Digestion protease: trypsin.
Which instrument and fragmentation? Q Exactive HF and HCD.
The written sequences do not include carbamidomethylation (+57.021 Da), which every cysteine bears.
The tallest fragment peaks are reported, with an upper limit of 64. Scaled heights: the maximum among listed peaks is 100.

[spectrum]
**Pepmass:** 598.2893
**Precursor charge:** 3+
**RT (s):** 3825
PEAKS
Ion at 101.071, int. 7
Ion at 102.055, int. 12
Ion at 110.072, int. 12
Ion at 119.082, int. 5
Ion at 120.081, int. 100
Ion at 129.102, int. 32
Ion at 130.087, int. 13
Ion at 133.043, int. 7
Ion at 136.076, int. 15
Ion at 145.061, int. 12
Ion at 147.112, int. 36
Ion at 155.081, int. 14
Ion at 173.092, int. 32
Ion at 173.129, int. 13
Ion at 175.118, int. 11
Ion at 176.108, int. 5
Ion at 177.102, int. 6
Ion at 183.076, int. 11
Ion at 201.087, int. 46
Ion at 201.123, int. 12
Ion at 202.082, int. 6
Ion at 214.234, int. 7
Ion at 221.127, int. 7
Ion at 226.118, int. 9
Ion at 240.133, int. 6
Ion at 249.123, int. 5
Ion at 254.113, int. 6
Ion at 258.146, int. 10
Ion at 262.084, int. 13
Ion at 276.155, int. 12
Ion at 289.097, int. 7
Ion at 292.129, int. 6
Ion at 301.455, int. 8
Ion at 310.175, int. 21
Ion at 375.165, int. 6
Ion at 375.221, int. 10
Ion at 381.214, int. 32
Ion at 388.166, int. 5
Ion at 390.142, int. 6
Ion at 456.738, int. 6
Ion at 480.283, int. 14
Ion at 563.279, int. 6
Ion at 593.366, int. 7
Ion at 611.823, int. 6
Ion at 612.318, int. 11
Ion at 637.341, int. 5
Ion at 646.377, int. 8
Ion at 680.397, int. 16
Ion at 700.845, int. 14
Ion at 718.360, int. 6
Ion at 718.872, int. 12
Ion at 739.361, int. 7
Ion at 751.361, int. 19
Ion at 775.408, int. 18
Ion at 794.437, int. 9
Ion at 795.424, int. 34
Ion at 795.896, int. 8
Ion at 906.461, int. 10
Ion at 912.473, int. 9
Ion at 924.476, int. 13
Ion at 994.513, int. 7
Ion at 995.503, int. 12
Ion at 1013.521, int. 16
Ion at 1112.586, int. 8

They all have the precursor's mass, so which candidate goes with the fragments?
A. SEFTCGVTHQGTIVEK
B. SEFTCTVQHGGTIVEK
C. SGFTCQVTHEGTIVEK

Answer: C
The b and y ions that match come to 4 for A, 4 for B and 13 for C.

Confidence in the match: very strong
Peak identities: 120.081 Imm-F, 147.112 y1, 129.102 y1-18, 751.361 y13^2+, 775.408 y7, 1013.521 y9, 700.845 y12^2+, 130.087 y1-17, 110.072 Imm-H, 995.503 y9-18, 276.155 y2, 102.055 Imm-E, 145.061 b2, 612.318 y11-17^2+, 258.146 y2-18, 375.221 y3, 912.473 y8, 1112.586 y10, 646.377 y6, 101.071 Imm-Q, 133.043 Imm-C(cam), 375.165 b4-18, 611.823 y11-18^2+, 292.129 b3, 390.142 int TCQ, 456.738 y8^2+